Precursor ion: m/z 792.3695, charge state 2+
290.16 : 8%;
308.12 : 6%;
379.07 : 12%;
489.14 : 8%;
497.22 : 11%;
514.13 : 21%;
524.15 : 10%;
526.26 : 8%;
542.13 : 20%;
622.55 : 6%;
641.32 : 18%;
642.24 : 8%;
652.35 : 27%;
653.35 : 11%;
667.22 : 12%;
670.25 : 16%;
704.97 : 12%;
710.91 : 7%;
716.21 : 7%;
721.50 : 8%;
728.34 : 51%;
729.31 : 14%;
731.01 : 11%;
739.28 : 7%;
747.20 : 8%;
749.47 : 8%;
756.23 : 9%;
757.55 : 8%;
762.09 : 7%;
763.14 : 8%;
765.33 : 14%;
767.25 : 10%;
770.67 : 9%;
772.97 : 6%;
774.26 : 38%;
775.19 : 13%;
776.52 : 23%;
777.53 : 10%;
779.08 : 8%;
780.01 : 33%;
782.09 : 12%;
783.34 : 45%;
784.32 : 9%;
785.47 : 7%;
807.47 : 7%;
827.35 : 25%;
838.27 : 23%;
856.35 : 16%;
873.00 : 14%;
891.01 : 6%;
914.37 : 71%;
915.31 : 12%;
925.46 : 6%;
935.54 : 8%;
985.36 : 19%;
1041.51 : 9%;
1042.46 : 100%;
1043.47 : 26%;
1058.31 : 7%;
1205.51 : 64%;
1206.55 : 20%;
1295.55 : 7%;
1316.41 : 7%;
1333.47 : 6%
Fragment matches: b3-18 290.16 | b3 308.12 | b4 379.07 | a5 514.13 | b5-18 524.15 | y4 526.26 | b5 542.13 | y5 641.32 | y5 M+1 642.24 | y13(2+) 667.22 | b7 670.25 | y14(2+) 710.91 | y6 728.34 | y6 M+1 729.31 | b8-18 739.28 | precursor-18(2+) 783.34 | y7 827.35 | b9-18 838.27 | b9 856.35 | y8 914.37 | y8 M+1 915.31 | b10-18 925.46 | y9 985.36 | y10 1042.46 | y10 M+1 1043.47 | b11 1058.31 | y11 1205.51 | y11 M+1 1206.55 | b13 1316.41 | y13 1333.47
Possible peptides:
- YSGAYGASVSDEELK[+8.0142] (0.99)
Calculated monoisotopic mass: 1582.7242 Da; Mass error: +0.1 ppm; Share of listed intensity explained: 63%; Bond coverage: 12 of 14; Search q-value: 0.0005; Source protein: MICOS complex subunit MIC19 (CHCHD3, Q9NX63); Organism: Homo sapiens; Neutral mass: 1582.724 Da; Stretches of unproven order: L14-K15

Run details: The sample is from Homo sapiens. The sample: strain: HEK293; material: cells; genotype: stable BZW2 expression; extract: anti-FLAG immunoprecipitation. The protease here was trypsin. Note that the data were acquired on Orbitrap Fusion with CID fragmentation. Fragment m/z values are accurate only to about 0.5.